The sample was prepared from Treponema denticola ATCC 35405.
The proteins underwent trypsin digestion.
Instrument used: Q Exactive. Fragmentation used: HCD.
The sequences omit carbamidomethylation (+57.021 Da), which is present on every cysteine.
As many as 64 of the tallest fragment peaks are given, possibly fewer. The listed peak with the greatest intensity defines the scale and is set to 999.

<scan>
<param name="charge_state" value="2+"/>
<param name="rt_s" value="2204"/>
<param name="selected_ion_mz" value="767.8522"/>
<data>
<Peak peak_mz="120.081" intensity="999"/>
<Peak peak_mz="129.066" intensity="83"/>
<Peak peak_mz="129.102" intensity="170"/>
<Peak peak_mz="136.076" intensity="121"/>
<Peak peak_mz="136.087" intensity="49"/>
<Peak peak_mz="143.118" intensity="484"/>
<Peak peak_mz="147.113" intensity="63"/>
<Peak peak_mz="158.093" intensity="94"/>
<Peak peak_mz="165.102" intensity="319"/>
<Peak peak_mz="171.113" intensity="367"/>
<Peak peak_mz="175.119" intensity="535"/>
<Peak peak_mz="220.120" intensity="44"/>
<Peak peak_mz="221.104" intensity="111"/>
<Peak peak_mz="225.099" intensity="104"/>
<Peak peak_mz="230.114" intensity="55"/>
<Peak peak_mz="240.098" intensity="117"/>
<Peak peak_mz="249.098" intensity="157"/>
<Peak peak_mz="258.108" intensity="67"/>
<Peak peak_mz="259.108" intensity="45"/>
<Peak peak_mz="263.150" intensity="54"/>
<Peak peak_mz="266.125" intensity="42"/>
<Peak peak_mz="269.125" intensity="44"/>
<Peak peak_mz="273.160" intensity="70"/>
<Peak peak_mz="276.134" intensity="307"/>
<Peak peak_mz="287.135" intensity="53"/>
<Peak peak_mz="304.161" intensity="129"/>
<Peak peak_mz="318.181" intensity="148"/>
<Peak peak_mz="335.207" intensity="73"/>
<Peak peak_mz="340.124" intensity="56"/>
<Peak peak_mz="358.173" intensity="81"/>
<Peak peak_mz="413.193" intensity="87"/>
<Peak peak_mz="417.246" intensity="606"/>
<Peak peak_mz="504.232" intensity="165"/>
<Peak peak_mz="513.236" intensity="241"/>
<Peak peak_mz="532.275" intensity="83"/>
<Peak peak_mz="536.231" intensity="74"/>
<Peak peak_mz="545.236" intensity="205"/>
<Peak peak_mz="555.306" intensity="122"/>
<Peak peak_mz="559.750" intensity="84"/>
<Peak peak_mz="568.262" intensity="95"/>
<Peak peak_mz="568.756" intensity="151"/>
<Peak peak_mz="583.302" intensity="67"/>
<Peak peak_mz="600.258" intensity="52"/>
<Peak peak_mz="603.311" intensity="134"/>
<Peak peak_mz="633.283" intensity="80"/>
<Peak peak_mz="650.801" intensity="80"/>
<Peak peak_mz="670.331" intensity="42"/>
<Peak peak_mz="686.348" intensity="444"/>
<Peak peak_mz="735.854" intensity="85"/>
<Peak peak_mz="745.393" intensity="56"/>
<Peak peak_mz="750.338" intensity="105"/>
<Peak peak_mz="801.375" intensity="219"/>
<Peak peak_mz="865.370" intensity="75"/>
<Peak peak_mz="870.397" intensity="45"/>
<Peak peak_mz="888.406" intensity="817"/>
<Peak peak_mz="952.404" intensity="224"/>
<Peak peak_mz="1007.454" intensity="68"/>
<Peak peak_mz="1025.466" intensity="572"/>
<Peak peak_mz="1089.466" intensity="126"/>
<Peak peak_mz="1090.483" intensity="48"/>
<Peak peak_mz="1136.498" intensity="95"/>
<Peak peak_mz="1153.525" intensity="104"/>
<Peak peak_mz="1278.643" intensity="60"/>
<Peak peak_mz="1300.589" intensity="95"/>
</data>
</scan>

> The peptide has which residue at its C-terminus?
Arginine, symbol R.

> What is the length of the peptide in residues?
The peptide has 13 residues.

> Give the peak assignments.
- imm F, 120.081
- y8-CH4SO, 888.406
- y3, 417.246
- y9-CH4SO, 1025.466
- y1, 175.119
- a2, 143.118
- y6-CH4SO, 686.348
- b2, 171.113
- internal FQ, 276.134
- y9-CH4SO 2+, 513.236
- y8, 952.404
- y7-CH4SO, 801.375
- y9 2+, 545.236
- b3, 318.181
- y5, 603.311
- y2, 304.161
- y9, 1089.466
- a5, 555.306
- y10-CH4SO, 1153.525
- internal HS, 225.099
- y11-CH4SO, 1300.589
- y1-NH3, 158.093
- internal FQH, 413.193
- precursor-CH4SO 2+, 735.854
- y4, 532.275
- y7, 865.370
- y9-H2O 2+, 536.231
- b5, 583.302
- internal HSD, 340.124
- y2-NH3, 287.135
- y10-H2O 2+, 600.258
- b6, 670.331
- internal QH, 266.125

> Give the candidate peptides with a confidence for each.
1. AVFQHSDM(ox)ADLER (almost certain)

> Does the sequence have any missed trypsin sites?
Missed sites: 0.

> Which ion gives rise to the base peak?
That's imm F at m/z 120.081, in other words the immonium ion of phenylalanine.

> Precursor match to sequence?
The m/z should be 767.8514 in theory, so the error is +1.1 ppm.

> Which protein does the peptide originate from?
8-amino-7-oxononanoate synthase (TDE_2194, Q73KM3), residues 151 to 163.